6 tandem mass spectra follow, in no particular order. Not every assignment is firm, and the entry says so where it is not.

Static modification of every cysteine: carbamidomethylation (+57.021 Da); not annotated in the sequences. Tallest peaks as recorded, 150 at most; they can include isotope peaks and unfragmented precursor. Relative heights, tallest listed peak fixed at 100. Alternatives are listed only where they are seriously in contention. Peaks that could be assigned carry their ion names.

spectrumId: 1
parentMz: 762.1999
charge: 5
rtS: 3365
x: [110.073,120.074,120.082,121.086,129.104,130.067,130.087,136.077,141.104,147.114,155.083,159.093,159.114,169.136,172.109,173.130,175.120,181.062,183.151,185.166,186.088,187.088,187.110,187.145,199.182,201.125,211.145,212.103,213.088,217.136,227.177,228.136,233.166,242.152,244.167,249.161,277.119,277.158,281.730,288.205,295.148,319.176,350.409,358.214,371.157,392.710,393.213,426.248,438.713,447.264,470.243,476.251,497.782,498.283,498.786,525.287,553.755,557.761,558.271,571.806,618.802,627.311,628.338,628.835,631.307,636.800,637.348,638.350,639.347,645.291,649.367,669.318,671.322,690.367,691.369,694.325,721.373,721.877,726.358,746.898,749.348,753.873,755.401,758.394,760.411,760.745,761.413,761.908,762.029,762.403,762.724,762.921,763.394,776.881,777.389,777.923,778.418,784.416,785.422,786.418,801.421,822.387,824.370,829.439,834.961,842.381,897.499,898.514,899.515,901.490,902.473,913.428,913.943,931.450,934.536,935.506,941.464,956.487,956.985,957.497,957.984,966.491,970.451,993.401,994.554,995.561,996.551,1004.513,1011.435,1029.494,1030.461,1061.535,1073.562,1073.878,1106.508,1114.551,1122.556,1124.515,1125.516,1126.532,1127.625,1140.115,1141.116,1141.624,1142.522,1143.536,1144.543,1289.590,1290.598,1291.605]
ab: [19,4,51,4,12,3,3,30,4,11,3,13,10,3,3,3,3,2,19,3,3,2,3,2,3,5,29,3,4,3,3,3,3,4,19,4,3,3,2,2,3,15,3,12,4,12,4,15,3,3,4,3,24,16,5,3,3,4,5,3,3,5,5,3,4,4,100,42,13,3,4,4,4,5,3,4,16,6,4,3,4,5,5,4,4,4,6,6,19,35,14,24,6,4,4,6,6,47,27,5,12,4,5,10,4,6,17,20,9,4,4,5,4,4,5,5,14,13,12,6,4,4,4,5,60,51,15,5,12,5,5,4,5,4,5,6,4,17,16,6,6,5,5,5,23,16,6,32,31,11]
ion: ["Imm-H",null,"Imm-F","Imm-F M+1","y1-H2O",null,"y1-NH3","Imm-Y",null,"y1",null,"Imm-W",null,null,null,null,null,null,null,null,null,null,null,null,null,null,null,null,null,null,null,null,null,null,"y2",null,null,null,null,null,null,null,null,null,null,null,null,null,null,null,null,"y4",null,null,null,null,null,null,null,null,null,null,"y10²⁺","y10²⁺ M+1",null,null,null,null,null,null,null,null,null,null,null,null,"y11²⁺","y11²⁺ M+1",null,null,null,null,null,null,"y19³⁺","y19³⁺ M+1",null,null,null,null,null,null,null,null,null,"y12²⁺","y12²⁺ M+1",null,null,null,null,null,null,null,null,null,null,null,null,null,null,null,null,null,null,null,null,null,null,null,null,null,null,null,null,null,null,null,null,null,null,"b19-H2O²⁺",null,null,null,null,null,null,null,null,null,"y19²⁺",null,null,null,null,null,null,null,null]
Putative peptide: Q[+0.9840]ALYLPVHYGFHTPASDIQIIWLFERPHTMPK
Chance of being right: 0.35
Lower-ranked matches: QALYLPVHYGFHTPASDIQIIWLFERPHTMPK isolated at M+1 (prob. 0.15); LQQQPGCTAEETLEALILKELSVIRDHAGSACLR (prob. 0.05); something else (prob. 0.45)

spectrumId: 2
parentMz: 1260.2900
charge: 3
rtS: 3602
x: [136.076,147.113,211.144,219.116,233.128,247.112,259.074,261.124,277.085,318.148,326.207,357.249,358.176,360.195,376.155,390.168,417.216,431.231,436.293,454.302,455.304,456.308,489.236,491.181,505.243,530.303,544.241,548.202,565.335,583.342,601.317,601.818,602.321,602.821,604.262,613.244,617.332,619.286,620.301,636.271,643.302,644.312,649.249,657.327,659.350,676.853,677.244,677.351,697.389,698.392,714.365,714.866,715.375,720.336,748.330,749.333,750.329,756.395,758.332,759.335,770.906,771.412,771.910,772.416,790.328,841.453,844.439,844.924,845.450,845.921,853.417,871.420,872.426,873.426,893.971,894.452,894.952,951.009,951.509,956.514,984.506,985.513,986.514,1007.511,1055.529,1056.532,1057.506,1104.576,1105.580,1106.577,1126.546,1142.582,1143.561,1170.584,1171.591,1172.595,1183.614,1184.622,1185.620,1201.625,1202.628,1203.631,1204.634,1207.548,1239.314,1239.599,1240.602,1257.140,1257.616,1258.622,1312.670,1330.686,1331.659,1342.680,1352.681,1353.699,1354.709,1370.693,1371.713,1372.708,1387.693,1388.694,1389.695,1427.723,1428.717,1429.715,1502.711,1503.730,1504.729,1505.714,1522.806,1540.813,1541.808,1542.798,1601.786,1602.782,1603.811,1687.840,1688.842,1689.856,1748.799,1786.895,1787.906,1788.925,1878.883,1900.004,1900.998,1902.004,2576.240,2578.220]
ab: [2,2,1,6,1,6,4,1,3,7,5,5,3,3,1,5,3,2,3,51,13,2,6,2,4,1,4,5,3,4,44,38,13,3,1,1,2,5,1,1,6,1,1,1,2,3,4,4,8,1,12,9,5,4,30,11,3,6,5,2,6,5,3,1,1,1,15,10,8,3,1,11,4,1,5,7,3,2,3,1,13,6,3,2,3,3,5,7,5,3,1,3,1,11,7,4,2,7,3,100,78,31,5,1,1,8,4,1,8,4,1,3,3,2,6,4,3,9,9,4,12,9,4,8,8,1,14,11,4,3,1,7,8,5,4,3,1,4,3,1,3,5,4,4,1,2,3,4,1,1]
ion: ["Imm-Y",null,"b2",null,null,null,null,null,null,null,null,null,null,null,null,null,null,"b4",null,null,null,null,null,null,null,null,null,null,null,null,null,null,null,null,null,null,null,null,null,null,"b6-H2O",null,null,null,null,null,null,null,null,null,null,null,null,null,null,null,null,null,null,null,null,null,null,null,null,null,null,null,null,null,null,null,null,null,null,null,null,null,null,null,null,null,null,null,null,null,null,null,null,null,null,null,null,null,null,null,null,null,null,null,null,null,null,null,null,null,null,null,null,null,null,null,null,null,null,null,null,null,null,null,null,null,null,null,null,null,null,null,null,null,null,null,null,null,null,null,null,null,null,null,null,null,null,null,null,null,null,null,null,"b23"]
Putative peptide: LPYGTEVDIWSLGIMVIEM[+15.9949]IDGEPPYFNEPPLQ
Chance of being right: 0.30
Lower-ranked matches: LPYGTEVDIWSLGIM[+15.9949]VIEMIDGEPPYFNEPPLQ (prob. 0.25); VQANMGAKNHGVVMPDANKENTLNQLVGAAFGAAGQR (prob. 0.10); something else (prob. 0.35)

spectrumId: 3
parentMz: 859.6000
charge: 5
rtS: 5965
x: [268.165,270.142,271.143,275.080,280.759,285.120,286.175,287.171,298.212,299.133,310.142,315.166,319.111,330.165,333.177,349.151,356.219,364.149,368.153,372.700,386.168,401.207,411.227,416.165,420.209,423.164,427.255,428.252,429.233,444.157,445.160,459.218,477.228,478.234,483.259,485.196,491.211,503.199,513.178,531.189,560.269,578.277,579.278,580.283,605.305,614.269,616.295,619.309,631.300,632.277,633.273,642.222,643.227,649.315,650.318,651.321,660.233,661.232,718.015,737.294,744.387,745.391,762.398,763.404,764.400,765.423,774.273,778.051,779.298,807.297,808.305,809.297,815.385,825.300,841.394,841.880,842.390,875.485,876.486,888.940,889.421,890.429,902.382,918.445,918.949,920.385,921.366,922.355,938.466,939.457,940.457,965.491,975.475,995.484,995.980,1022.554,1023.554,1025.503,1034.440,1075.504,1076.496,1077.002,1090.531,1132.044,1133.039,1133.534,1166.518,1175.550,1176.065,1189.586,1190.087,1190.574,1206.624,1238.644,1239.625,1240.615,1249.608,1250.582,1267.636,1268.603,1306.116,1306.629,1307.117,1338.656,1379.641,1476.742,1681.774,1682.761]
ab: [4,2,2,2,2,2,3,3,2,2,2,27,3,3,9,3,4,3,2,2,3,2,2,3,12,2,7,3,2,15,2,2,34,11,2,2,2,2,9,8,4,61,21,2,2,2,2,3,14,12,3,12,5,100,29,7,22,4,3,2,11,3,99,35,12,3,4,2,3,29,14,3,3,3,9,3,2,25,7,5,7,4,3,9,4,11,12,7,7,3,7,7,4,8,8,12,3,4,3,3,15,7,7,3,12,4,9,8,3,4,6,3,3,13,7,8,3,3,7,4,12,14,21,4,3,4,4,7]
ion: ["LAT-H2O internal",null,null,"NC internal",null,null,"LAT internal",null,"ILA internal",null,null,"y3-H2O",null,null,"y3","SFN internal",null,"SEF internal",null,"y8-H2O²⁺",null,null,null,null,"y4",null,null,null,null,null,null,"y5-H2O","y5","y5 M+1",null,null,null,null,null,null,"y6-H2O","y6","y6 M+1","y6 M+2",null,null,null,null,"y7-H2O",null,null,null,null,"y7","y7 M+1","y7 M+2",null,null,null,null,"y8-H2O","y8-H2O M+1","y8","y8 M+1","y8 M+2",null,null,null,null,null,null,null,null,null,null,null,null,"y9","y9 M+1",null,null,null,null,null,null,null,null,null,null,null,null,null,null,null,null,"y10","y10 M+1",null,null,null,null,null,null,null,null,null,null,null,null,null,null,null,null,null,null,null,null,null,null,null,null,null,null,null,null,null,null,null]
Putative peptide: [+42.0106]-RSNNTSKPSHSVDAHTAEVNCLSFNPYSEFILATGSADK
Chance of being right: 0.60
Lower-ranked matches: something else (prob. 0.40)

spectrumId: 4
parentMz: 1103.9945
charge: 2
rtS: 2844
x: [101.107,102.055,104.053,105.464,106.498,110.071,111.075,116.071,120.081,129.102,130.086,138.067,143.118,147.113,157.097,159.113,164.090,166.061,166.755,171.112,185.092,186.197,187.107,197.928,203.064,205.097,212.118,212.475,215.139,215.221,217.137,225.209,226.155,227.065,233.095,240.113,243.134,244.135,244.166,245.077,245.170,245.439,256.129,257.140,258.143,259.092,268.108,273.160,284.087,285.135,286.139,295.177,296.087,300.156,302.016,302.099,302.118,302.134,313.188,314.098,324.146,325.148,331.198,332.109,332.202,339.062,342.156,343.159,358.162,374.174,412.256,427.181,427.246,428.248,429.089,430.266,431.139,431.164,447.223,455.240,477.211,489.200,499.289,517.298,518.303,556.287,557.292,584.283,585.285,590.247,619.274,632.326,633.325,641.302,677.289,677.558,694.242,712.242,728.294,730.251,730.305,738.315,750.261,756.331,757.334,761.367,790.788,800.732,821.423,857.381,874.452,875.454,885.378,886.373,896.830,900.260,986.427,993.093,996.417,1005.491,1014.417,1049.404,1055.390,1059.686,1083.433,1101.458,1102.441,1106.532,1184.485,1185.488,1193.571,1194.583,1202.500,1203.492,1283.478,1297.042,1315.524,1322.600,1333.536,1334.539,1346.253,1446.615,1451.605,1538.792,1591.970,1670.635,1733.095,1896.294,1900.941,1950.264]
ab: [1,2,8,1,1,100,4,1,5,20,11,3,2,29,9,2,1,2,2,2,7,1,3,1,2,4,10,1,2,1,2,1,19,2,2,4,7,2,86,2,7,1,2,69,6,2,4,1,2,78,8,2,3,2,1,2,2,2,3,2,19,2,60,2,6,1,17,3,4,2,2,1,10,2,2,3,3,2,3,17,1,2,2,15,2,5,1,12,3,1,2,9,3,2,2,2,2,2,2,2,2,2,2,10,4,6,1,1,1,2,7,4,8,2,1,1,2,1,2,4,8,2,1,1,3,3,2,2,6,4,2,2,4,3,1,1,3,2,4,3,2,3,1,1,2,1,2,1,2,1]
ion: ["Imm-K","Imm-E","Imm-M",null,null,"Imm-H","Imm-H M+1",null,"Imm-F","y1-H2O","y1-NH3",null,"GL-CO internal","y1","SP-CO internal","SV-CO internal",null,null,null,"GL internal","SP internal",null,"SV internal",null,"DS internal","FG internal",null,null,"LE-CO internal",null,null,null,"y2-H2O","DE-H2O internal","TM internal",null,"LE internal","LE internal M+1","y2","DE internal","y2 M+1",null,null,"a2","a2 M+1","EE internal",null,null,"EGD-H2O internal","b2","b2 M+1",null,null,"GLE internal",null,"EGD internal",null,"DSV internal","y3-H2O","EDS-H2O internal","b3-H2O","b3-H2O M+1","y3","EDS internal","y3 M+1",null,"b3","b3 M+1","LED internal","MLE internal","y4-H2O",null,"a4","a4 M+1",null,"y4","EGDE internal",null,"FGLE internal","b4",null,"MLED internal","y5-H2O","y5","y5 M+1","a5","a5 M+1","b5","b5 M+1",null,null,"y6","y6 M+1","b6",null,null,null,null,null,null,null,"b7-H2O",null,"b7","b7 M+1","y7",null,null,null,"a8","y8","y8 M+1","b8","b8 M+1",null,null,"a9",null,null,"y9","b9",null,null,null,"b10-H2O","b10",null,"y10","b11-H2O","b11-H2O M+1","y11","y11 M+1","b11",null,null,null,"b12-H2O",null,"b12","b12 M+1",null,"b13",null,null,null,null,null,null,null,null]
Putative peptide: HFGLEGDEESTMLEDSVSPK
Chance of being right: 0.99
PTMs: none | Taxon: Homo sapiens

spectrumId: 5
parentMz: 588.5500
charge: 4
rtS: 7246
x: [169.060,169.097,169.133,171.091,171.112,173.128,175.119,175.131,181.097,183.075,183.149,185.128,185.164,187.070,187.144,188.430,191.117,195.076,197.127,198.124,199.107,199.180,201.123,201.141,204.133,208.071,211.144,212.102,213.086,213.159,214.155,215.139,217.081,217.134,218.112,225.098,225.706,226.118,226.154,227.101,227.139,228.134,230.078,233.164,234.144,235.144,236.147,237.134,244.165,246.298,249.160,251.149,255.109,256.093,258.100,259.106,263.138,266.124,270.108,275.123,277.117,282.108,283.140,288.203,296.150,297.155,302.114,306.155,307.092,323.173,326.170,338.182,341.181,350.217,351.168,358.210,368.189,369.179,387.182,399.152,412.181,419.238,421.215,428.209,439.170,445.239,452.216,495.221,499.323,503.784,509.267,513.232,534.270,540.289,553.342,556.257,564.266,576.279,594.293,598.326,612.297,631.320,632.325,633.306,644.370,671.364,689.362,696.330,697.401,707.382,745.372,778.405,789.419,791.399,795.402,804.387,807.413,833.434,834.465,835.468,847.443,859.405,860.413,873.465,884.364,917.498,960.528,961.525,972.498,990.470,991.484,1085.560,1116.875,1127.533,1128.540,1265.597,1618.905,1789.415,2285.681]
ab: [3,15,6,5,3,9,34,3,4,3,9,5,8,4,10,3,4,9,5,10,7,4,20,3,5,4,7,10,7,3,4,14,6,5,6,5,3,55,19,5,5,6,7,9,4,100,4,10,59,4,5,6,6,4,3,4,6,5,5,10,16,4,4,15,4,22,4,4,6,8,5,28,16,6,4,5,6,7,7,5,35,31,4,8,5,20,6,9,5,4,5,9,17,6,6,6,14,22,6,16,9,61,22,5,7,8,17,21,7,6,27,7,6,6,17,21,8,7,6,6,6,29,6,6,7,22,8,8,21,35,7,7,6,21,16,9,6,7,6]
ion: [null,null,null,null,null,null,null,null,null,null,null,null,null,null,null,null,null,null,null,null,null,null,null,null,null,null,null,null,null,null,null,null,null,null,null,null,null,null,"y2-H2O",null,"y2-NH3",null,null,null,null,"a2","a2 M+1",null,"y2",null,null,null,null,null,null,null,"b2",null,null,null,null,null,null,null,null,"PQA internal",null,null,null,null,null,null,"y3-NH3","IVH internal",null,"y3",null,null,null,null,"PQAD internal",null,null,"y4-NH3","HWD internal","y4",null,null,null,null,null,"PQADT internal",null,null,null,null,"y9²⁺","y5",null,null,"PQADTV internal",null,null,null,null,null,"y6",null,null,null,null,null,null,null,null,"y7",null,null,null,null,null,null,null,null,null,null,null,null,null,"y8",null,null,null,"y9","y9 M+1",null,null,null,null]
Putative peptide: VYPQADTVIVHHWDIMSNPK isolated at M+1
Chance of being right: 0.90
PTMs: none

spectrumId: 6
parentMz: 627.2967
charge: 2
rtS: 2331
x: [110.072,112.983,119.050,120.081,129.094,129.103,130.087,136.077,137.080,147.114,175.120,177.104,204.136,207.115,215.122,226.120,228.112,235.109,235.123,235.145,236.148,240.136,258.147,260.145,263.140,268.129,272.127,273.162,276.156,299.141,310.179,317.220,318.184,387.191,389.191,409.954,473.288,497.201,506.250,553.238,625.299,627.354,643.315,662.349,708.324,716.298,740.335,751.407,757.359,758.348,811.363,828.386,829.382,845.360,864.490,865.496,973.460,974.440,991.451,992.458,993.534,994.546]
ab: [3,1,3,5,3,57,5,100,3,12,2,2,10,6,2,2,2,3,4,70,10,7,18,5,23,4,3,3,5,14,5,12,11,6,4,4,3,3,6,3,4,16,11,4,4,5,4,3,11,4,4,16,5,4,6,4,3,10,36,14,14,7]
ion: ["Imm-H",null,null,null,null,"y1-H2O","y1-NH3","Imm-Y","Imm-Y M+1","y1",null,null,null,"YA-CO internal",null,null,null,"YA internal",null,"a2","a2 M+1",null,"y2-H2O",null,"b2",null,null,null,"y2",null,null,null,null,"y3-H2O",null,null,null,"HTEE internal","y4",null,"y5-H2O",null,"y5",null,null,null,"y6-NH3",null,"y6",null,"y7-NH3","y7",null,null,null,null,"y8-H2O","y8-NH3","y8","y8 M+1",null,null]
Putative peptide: VYYANHTEEK
Chance of being right: 0.99
PTMs: none | Taxon: Homo sapiens

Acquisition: Sample origin: Homo sapiens. Fragmentation: HCD.